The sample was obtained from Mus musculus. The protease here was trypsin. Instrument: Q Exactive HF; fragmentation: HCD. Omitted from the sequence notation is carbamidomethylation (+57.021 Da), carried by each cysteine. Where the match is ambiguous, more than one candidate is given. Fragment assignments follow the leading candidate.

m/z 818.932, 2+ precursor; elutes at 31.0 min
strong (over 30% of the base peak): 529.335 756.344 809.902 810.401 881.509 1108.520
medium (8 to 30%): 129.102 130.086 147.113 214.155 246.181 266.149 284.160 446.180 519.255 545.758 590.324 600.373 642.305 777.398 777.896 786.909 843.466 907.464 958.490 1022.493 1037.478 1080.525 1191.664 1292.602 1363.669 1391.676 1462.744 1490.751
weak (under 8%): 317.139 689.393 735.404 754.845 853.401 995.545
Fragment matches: y1 (147.113) | y2 (246.181) | y5 (529.335) | y6 (600.373) | y9 (881.509) | y10 (995.545) | y12 (1191.664) | b2 (317.139) | b3 (446.180) | b5 (642.305) | b6 (756.344) | b7 (853.401) | b9 (1037.478) | b10 (1108.520) | b12 (1292.602) | b13 (1391.676) | b14 (1490.751) | y1-H2O (129.102) | y1-NH3 (130.086) | b10-H2O 2+ (545.758) | a10 (1080.525) | a14 (1462.744) | precursor-NH3 2+ (810.401) | internal-PSV-H2O (266.149) | internal-PSV (284.160)
First choice: CREPVNPPSAPSVVK, probable
Molecular formula: C70H117N21O22S
Calculated mass: 1635.8403 Da
Share of listed intensity explained: 74%
Cleavages seen: 10 of 14
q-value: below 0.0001
From protein: Titin (Ttn, A2ASS6)
Position in protein: 30036-30050
Taxon: Mus musculus
Residues the ladder does not order: C1-R2, P4-V5, P8-S9, P11-S12
Likely also present: QLDEKDAM(ox)VSQLSR, charge 2, m/z 818.40; its peaks: y5 (590.324) | y6 (689.393) | y8 (907.464) | y9 (1022.493)